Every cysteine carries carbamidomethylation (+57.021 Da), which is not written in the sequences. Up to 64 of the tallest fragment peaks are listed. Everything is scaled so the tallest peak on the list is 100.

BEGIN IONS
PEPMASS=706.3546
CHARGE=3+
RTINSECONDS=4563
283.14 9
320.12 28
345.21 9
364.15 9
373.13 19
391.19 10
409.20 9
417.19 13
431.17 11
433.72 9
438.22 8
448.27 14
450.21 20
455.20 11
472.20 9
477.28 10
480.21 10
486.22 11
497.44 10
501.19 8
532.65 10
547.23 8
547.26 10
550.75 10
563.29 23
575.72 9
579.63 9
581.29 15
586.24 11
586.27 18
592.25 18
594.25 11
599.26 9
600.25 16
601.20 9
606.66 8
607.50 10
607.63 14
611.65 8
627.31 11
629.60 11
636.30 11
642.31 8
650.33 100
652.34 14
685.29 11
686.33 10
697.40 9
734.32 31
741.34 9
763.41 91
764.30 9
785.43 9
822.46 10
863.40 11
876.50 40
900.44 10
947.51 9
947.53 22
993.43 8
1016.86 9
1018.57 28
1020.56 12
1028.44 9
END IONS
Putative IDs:
  YSSVYVEAEAAALLSDTSLK	90%
Modifications: none
Formula: C94H149N21O34
Calculated mass: 2116.0576 Da
Precursor mass error: -7.4 ppm
Bond coverage: 9 of 19
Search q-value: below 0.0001
Annotated peaks: b3-H2O at 320.12, LSDT internal at 417.19, y4 at 448.27, y5 at 563.29, b5 at 600.25, y6 at 650.33, y7 at 763.41, y8 at 876.50, y9 at 947.53, y10 at 1018.57, b9 at 1028.44

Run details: Sample conditions: organism: Macaca fascicularis; material: sperm. The digest was prepared with trypsin. Recorded on timsTOF Pro.